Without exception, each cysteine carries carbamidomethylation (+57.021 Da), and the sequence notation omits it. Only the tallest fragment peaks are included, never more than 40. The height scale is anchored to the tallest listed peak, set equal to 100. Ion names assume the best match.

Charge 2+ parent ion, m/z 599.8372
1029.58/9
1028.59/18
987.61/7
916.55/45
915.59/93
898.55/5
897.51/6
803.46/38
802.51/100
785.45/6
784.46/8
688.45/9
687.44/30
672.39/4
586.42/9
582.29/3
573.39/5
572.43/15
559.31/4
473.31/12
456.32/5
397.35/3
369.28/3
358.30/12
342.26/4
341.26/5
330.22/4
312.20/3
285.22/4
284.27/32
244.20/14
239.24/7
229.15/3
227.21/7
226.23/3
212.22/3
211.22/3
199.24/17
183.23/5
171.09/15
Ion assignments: b2 (171.09), y2-H2O (226.23), y2-NH3 (227.21), y2 (244.20), b3 (284.27), y3-NH3 (341.26), y3 (358.30), a4 (369.28), b4 (397.35), y4-NH3 (456.32), y4 (473.31), y5 (586.42), y6 (687.44), y6 13C (688.45), y7-H2O (784.46), y7 (802.51), y7 13C (803.46), y8-H2O (897.51), y8 (915.59), y8 13C (916.55), y9 (1028.59), y9 13C (1029.58)
Putative IDs:
1) GLIIDTLDNPK 0.99
Molecular formula: C53H91N13O18; Theoretical neutral mass: 1197.6605 Da; Cleavages seen: 8 of 10; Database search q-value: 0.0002; Stretches of unproven order: G1-L2, P10-K11

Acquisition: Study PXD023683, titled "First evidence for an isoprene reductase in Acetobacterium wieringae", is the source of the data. Sample details: organism: enrichment culture (Acetobacterium wieringae and Comamonas sp.); material: cells; medium: H2/bicarbonate minimal medium; treatment: isoprene; time: 10 days. Digestion of the proteins employed trypsin. The mass spectrometer used was Orbitrap Fusion Lumos, with HCD as the fragmentation method. Fragment tolerance: 0.5 m/z.